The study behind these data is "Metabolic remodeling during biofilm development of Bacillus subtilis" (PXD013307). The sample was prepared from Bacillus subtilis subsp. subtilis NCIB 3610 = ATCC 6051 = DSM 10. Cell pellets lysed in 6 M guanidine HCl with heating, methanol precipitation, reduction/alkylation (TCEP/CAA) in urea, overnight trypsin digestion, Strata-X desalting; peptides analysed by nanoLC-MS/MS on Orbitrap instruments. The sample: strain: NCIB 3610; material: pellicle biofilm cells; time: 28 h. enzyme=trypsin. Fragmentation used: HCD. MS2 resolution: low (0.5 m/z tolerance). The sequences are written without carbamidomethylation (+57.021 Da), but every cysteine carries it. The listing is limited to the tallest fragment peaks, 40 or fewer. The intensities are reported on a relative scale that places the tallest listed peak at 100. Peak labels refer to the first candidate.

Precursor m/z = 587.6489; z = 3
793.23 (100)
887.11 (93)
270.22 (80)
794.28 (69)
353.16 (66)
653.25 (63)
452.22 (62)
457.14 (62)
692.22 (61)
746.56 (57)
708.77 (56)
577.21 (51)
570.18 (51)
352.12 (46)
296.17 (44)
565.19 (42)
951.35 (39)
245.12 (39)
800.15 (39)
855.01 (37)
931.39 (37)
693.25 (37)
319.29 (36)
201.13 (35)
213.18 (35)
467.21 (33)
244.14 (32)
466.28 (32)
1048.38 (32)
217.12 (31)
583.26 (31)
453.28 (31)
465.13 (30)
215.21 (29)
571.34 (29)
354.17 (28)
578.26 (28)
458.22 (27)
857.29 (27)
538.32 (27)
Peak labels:
577.21 y5+
692.22 y6+ +D
793.23 y7+ +T
951.35 y9+ +GT
746.56 y14++
270.22 b3+ +IGV
583.26 b6+ +LTV
466.28 b5-H2O+
Candidate sequences:
#1 IGVLTVLNGTTDEETAK | 90%
Modifications: none | Calculated monoisotopic mass: 1759.9204 Da | Share of listed intensity explained: 25% | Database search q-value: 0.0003 | Measured neutral mass: 1759.925 Da | Order not shown by the fragments: I1-V3, L4-V6, L7-N8, G9-T10, E13-K17